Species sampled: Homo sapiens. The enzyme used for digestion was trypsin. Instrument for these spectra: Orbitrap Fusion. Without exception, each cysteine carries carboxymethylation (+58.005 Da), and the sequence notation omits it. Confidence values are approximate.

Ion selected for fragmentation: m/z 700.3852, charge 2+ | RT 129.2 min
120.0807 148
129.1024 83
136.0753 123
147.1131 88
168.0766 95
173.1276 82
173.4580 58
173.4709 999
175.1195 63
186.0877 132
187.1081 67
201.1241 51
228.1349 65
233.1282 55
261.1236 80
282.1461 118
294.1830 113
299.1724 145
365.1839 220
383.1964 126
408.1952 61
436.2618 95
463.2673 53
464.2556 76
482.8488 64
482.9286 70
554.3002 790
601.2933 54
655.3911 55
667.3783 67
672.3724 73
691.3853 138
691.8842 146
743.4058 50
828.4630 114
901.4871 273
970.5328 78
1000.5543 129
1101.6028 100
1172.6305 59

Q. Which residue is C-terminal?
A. Residue: lysine (K).

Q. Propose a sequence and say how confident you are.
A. QGLTVSFIPYFK
Chance of being right: 99%
Next best: none

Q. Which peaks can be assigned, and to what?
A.
- 120.08: imm. F
- 129.10: y1-H2O+
- 136.08: imm. Y
- 147.11: y1+
- 168.08: b2-H2O+
- 173.13: internal TV-CO
- 186.09: b2+
- 187.11: internal VS
- 201.12: internal TV
- 233.13: internal PY-CO
- 261.12: internal PY
- 282.15: b3-NH3+
- 294.18: y2+
- 299.17: b3+
- 383.20: b4-NH3+
- 408.20: internal PYF
- 554.30: y4+
- 667.38: y5+
- 691.39: prec-H2O++
- 691.88: prec-H2O++ 13C
- 828.46: b8-H2O+
- 901.49: y7+
- 1000.55: y8+
- 1101.60: y9+

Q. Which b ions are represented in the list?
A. b2 and b3.